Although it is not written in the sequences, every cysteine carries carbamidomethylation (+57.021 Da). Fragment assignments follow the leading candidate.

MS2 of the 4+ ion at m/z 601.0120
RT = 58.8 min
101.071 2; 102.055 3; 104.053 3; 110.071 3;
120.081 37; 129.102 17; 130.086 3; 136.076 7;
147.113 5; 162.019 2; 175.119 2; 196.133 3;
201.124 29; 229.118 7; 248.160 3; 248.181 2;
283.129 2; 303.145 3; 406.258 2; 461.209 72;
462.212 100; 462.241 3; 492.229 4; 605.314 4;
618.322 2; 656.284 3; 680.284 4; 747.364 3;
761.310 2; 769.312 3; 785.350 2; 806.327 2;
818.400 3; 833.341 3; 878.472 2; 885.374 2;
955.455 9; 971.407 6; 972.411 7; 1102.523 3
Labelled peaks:
120.081 Imm-F
129.102 y1-H2O
136.076 Imm-Y
147.113 y1
605.314 y5
492.229 y4
833.341 b13(2+)
248.160 y2
130.086 y1-NH3
104.053 Imm-M
769.312 b12(2+)
102.055 Imm-E
101.071 Imm-Q
Likeliest peptide: VKDM(ox)EDLENVFYQMIDETK, carrying a calcium ion in place of two protons (+37.947 Da) at an undetermined site, 35%; or VKDMEDLENVFYQM(ox)IDETK, carrying a calcium ion in place of two protons (+37.947 Da) at an undetermined site, 5%
The peaks do not settle the modification site.

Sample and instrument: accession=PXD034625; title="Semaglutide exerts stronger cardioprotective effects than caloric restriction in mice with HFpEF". Biological source: Mus musculus. Experimental condition: material: blood plasma. The peptides result from digestion with trypsin. The experiment used HCD for fragmentation.